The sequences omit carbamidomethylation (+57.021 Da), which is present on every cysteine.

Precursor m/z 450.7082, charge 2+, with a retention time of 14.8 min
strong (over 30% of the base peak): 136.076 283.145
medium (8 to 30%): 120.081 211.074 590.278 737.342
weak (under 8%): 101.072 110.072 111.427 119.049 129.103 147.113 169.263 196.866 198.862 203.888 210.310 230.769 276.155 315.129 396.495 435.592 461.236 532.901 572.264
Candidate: YFEGQEK 99%
Formula: C41H57N9O14
Explained intensity: 77%
Protein match: Collagen alpha-2(IV) chain (COL4A2, P08572)
Position in protein: 1519-1525
Taxon: Homo sapiens
Measured neutral mass: 899.402 Da
Termini: one end was not made by the enzyme
Order not fixed by the main ion series: G4-Q5
Annotation:
147.113 y1 +K
276.155 y2 +E
461.236 y4 +GQ
590.278 y5 +E
737.342 y6 +F
129.103 y1-H2O
572.264 y5-H2O
283.145 a2
315.129 int(EGQ)
101.072 immonium Q
120.081 immonium F
136.076 immonium Y

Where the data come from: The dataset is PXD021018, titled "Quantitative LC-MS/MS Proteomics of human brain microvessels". Sample origin: Homo sapiens. Sample details: material: brain microvessels; extract: tryptic peptides (FASP). Proteins were digested with trypsin. Spectra from Q Exactive HF, fragmentation method HCD.